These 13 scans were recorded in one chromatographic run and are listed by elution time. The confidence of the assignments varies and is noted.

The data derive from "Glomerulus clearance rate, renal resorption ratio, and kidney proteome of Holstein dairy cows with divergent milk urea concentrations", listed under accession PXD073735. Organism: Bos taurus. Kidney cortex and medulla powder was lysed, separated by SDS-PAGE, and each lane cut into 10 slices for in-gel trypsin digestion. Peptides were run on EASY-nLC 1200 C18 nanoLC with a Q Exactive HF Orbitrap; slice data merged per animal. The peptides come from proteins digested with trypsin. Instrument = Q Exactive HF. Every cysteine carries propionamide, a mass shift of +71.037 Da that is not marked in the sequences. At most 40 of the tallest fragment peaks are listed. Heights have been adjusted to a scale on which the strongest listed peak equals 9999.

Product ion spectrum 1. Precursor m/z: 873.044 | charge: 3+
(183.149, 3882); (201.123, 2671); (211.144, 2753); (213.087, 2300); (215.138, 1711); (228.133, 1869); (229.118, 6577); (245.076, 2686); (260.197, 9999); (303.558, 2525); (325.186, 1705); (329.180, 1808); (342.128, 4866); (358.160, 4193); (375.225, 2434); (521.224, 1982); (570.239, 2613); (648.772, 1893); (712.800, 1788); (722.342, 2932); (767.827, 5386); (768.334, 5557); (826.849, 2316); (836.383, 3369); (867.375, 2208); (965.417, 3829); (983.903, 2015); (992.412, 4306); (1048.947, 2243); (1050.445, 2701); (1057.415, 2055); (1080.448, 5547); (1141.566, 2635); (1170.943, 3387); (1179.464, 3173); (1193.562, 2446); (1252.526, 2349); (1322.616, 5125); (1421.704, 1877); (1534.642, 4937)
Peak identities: -
Rank 1: unassigned

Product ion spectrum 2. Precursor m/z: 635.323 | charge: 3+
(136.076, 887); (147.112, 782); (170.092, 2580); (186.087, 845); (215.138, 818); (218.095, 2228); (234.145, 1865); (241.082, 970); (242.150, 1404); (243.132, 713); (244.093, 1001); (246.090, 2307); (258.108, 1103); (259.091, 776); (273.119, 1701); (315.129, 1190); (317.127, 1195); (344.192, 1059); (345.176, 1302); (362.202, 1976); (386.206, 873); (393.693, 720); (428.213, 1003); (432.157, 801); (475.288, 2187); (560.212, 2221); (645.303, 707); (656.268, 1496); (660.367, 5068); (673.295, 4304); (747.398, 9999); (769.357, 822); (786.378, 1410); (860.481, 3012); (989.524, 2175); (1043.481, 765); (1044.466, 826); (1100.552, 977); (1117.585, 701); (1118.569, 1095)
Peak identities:
- 147.112: y1
- 234.145: y2
- 362.202: y3
- 475.288: y4
- 660.367: y6
- 747.398: y7
- 860.481: y8
- 989.524: y9
- 1117.585: y10
- 246.090: b2
- 317.127: b3
- 432.157: b4
- 560.212: b5
- 673.295: b6
- 786.378: b7
- 1043.481: b9
- 344.192: y3-H2O
- 345.176: y3-NH3
- 1100.552: y10-NH3
- 656.268: b6-NH3
- 769.357: b7-NH3
- 218.095: a2
- 645.303: a6
- 186.087: int. GQ
- 215.138: int. EI-CO
- 242.150: int. QI
- 243.132: int. EI
- 244.093: int. DQ
- 258.108: int. QE
- 273.119: int. SGQ
- 315.129: int. ADQ
- 386.206: int. ISGQ
- 428.213: int. ADQI
Rank 1: NMADQIIQEISGQIQSK selected as M+1 (good, 90%)
Mods: none

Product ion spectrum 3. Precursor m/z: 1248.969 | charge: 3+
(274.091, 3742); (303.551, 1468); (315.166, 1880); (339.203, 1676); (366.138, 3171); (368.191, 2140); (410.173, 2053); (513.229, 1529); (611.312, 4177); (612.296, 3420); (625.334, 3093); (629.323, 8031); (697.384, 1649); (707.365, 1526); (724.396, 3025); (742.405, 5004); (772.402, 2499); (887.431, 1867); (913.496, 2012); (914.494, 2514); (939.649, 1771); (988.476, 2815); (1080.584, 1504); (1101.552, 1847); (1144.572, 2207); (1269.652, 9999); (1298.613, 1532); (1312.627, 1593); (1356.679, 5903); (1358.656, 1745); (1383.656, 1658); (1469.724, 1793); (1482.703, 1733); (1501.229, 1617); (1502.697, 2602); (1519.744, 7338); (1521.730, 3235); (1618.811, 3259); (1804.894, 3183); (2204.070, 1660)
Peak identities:
- 625.334: y5
- 772.402: y6
- 887.431: y7
- 988.476: y8
- 1101.552: y9
- 1269.652: y11
- 1356.679: y12
- 1519.744: y13
- 1618.811: y14
- 1501.229: y28++
- 315.166: b3
- 629.323: b7
- 742.405: b8
- 368.191: b4-H2O
- 513.229: b6-NH3
- 611.312: b7-H2O
- 612.296: b7-NH3
- 724.396: b8-H2O
- 339.203: int. IPQ
Rank 1: NVTASGVIPQISLIM(ox)GPCAGGAVYSPALTDFTFMVK selected as M+2 (good, 85%)
Mods: oxidation on M15; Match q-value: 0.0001

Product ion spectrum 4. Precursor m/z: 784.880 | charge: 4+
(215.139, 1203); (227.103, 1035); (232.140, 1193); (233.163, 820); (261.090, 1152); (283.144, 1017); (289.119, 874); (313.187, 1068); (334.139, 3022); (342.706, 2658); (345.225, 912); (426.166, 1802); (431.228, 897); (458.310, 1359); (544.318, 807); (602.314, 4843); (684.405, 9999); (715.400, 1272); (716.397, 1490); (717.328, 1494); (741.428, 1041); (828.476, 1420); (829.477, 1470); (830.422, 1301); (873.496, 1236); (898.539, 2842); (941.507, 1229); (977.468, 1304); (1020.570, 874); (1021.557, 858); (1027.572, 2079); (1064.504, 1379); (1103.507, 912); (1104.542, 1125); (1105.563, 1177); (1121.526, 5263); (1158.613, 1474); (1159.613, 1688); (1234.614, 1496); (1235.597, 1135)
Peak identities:
- 232.140: y2
- 345.225: y3
- 458.310: y4
- 684.405: y6
- 342.706: y6++
- 898.539: y8
- 1027.572: y9
- 1158.613: y10
- 313.187: b3
- 426.166: int. YFD
- 1159.613: y10 M+1
Rank 1: ALQSTGM(ox)GNSGNLGFYFDVMEITPEIIGR selected as M+3 (fair, 65%); or ALQSTGM(ox)GNSGN(deam)LGFYFDVMEITPEIIGR selected as M+2 (speculative, 10%); or ALQSTGM(ox)GN(deam)SGNLGFYFDVMEITPEIIGR selected as M+2 (speculative, 10%); or ALQSTGMGNSGNLGFYFDVM(ox)EITPEIIGR selected as M+3 (speculative, 5%)

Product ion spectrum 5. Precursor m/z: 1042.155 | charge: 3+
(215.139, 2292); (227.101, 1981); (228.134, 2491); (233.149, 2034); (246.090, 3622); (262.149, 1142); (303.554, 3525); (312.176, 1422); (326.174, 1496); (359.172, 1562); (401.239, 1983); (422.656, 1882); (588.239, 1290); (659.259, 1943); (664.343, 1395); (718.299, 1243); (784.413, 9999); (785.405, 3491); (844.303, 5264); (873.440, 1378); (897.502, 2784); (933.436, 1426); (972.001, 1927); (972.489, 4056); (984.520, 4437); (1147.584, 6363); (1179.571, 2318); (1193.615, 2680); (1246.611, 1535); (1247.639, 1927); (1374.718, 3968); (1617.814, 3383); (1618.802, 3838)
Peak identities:
- 312.176: y2
- 784.413: y6
- 897.502: y7
- 984.520: y8
- 1147.584: y9
- 1374.718: y12
- 1617.814: y14
- 972.001: y17++
- 246.090: b2
- 359.172: b3
- 588.239: b5
- 718.299: b6-NH3
- 227.101: int. PE
- 228.134: int. NL
Rank 1: MNLNDFISMDPEVGWGAVYSLPEFVHR selected as M+1 (tentative, 60%); or MNLN(deam)DFISMDPEVGWGAVYSLPEFVHR (speculative, 30%)

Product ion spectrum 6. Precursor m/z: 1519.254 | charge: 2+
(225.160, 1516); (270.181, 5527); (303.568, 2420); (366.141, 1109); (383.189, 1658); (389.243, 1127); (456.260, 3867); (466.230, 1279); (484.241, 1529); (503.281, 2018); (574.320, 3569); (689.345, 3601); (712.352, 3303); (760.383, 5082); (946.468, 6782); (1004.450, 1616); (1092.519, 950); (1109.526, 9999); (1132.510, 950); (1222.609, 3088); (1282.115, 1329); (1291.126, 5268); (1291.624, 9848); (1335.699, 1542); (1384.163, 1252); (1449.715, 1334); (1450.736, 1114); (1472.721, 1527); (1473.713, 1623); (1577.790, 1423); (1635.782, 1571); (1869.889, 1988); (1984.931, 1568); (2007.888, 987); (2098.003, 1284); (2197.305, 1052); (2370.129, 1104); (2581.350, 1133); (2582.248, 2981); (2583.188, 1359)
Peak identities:
- 389.243: y3
- 503.281: y4
- 574.320: y5
- 689.345: y6
- 760.383: y7
- 946.468: y8
- 1109.526: y9
- 1222.609: y10
- 1335.699: y11
- 1577.790: y13
- 1869.889: y15
- 1984.931: y16
- 2098.003: y17
- 1291.126: y22++
- 1384.163: y23++
- 270.181: b3
- 456.260: b4
- 1282.115: y22-H2O++
- 383.189: int. PN(deam)GL
- 484.241: int. PN(deam)GLT
- 1291.624: y22++ M+1
Rank 1: GLVWPN(deam)GLTLDYEQNLIYWADANLEK selected as M+1 (good, 90%)
Mods: deamidation on N6

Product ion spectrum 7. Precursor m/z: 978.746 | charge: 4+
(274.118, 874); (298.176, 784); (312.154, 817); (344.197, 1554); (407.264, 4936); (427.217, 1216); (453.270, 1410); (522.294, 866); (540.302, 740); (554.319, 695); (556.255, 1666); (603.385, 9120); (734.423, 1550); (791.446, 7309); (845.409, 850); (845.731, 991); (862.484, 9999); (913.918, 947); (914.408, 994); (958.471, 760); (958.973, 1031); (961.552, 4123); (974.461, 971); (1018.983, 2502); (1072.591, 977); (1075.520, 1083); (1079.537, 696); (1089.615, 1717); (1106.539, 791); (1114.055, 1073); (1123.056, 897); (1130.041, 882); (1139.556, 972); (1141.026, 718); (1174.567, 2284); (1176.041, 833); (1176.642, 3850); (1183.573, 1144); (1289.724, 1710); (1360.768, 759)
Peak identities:
- 407.264: y3
- 603.385: y5
- 734.423: y6
- 791.446: y7
- 862.484: y8
- 961.552: y9
- 1089.615: y10
- 1176.642: y11
- 1289.724: y12
- 1360.768: y13
- 298.176: b3
- 427.217: b4
- 556.255: b5
- 913.918: b16++
- 1018.983: b18++
- 1075.520: b19++
- 1072.591: y10-NH3
- 1174.567: b21-H2O++
- 274.118: int. SW
- 344.197: int. PVF
- 453.270: int. PLLE
- 540.302: int. PLLES
Rank 1: SPLEECAEGEPFH(ox)IVTPLLESWALSQVAGMPVFLK (speculative, 35%); or SPLEECAEGEP(ox)FHIVTPLLESWALSQVAGMPVFLK (speculative, 25%); or SPLEECAEGEPFHIVTP(ox)LLESWALSQVAGMPVFLK (speculative, 5%)

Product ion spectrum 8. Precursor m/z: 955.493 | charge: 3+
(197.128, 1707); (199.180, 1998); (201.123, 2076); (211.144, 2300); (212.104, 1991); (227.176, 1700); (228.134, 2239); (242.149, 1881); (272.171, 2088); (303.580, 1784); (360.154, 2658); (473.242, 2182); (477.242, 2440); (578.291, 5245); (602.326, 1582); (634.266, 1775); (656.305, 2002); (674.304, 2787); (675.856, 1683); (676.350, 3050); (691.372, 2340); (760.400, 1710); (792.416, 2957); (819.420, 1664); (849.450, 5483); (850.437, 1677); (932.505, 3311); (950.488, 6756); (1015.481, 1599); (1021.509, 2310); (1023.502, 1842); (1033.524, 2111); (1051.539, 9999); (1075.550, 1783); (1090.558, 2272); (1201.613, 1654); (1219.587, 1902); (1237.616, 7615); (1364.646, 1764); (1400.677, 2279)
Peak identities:
- 477.242: y4
- 578.291: y5
- 691.372: y6
- 792.416: y7
- 849.450: y8
- 950.488: y9
- 1051.539: y10
- 1237.616: y11
- 1400.677: y12
- 819.420: b7
- 932.505: b8
- 1090.558: b10
- 602.326: b11++
- 675.856: b12++
- 1033.524: y10-H2O
- 1219.587: y11-H2O
- 199.180: int. LL-CO
- 201.123: int. SL
- 227.176: int. LL
Rank 1: KFSLDDLLTGIM(ox)LYWTTGTITSSQR selected as M+1 (firm, 99%)
Mods: oxidation on M12; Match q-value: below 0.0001

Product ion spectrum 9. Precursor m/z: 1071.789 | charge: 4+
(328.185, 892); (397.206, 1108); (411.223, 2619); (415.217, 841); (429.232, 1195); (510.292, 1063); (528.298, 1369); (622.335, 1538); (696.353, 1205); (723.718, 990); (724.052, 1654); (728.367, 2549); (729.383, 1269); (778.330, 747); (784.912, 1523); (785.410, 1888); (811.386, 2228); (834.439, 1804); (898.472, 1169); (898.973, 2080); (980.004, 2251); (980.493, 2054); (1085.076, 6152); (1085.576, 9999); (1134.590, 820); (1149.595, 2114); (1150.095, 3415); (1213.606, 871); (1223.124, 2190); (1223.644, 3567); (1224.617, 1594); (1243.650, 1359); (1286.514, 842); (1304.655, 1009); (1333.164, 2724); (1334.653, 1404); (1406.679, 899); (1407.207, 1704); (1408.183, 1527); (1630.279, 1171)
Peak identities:
- 1243.650: y10
- 622.335: y10++
- 415.217: y10+++
- 728.367: y12++
- 784.912: y13++
- 834.439: y14++
- 898.472: y15++
- 980.004: y16++
- 1085.076: y18++
- 723.718: y18+++
- 1149.595: y19++
- 1223.124: y20++
- 1304.655: y21++
- 1333.164: y22++
- 328.185: b3
- 429.232: b4
- 528.298: b5
- 1223.644: b12
- 411.223: b4-H2O
- 510.292: b5-H2O
- 397.206: int. PLGE
- 724.052: y18+++ M+1
- 785.410: y13++ M+1
- 898.973: y15++ M+1
- 1085.576: y18++ M+1
- 1150.095: y19++ M+1
Rank 1: VIDTVPLGEVAEDMFGYFEPLYQVIPDMPRPPETFLR selected as M+3 (good, 90%)
Mods: none; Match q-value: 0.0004

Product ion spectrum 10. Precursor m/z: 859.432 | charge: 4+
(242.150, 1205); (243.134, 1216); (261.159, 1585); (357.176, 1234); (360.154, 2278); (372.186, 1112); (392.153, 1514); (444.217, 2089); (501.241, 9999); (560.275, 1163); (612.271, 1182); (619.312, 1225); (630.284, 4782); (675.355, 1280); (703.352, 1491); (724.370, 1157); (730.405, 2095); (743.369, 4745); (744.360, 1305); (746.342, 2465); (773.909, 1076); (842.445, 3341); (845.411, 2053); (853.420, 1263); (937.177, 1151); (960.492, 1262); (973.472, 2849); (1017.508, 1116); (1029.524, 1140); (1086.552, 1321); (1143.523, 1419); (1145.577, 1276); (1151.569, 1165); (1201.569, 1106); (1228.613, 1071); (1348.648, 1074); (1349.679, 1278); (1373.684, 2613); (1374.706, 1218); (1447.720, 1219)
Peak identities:
- 444.217: y4
- 501.241: y5
- 630.284: y6
- 743.369: y7
- 372.186: y7++
- 842.445: y8
- 973.472: y9
- 1086.552: y10
- 1201.569: y11
- 1348.648: y12
- 261.159: b2
- 730.405: b6
- 960.492: b8
- 1017.508: b9
- 1145.577: b10
- 1373.684: b12
- 612.271: y6-H2O
- 1228.613: y23-H2O++
- 242.150: int. QI
- 243.134: int. LE
- 357.176: int. LDQ
- 360.154: int. PFD
Rank 1: FILDQITEGQLDWAALSSPFDIMVLEGPDGR selected as M+1 (firm, 99%)
Mods: none; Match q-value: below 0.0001

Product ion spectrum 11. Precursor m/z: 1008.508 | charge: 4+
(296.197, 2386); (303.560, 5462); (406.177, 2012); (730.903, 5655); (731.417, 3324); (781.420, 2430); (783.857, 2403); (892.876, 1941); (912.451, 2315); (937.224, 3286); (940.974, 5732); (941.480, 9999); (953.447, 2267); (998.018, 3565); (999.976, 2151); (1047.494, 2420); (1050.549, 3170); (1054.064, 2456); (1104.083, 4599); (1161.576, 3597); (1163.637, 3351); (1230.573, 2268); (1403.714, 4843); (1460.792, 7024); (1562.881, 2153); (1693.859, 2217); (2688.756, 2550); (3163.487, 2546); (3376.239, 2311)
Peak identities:
- 1050.549: y8
- 1163.637: y9
- 1460.792: y12
- 730.903: y12++
- 781.420: y13++
- 912.451: y15++
- 940.974: y16++
- 1054.064: y18++
- 1230.573: b11-NH3
- 941.480: y16++ M+1
Rank 1: DLMDDLKSELSGNFEQVILGMMTPTVLYDVQELRK selected as M+3 (tentative, 45%); or DLMDDLKSELSGN(deam)FEQVILGMMTPTVLYDVQELRK selected as M+2 (speculative, 10%)

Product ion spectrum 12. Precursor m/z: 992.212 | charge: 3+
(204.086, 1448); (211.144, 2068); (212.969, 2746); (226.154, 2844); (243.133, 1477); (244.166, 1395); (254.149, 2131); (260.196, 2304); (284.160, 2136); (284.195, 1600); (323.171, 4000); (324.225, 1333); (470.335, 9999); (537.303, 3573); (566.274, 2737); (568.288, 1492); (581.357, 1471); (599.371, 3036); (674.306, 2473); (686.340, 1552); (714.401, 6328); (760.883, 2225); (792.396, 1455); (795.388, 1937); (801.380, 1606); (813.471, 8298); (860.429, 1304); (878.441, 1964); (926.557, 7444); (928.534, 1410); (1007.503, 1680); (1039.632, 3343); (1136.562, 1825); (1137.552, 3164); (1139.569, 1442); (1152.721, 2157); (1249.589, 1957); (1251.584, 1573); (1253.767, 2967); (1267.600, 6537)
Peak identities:
- 260.196: y2
- 470.335: y4
- 599.371: y5
- 714.401: y6
- 813.471: y7
- 926.557: y8
- 1039.632: y9
- 1152.721: y10
- 1253.767: y11
- 284.195: b3
- 878.441: b9
- 1267.600: b12
- 581.357: y5-H2O
- 860.429: b9-H2O
- 1249.589: b12-H2O
- 211.144: int. PL
- 243.133: int. LE
- 254.149: int. PGV
- 324.225: int. PLL
Rank 1: ALVGTFMSALEM(ox)PGVSLTLLLVDEPLLK selected as M+1 (fair, 65%); or ALVGTFM(ox)SALEMPGVSLTLLLVDEPLLK selected as M+1 (speculative, 25%)

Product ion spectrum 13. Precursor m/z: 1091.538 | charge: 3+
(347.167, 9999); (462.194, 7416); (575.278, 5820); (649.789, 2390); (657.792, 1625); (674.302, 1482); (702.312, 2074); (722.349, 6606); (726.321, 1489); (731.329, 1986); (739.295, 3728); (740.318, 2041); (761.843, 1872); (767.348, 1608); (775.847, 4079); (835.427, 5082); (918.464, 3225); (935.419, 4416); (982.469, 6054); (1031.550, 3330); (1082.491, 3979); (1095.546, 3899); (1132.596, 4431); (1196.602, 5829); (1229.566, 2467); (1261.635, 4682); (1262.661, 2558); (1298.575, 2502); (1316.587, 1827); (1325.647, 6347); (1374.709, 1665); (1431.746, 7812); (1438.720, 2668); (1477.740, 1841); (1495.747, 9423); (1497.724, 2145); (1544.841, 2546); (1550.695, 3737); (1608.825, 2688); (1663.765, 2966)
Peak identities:
- 347.167: y3
- 462.194: y4
- 575.278: y5
- 722.349: y6
- 835.427: y7
- 982.469: y8
- 1095.546: y9
- 1196.602: y10
- 1325.647: y11
- 1438.720: y12
- 1495.747: y13
- 1608.825: y14
- 739.295: b7
- 935.419: b9
- 1082.491: b10
- 1229.566: b11
- 1316.587: b12
- 740.318: b13++
- 1550.695: b14
- 775.847: b14++
- 1663.765: b15
- 918.464: y8-CH4SO
- 1031.550: y9-CH4SO
- 1132.596: y10-CH4SO
- 1261.635: y11-CH4SO
- 1431.746: y13-CH4SO
- 1477.740: y13-H2O
- 1544.841: y14-CH4SO
- 1298.575: b12-H2O
- 649.789: b12-H2O++
- 731.329: b13-H2O++
- 767.348: b14-NH3++
Rank 1: GSDVEHNPVFFSYAILGLETIM(ox)LFIDGDR selected as M+1 (firm, 99%)
Mods: oxidation on M22; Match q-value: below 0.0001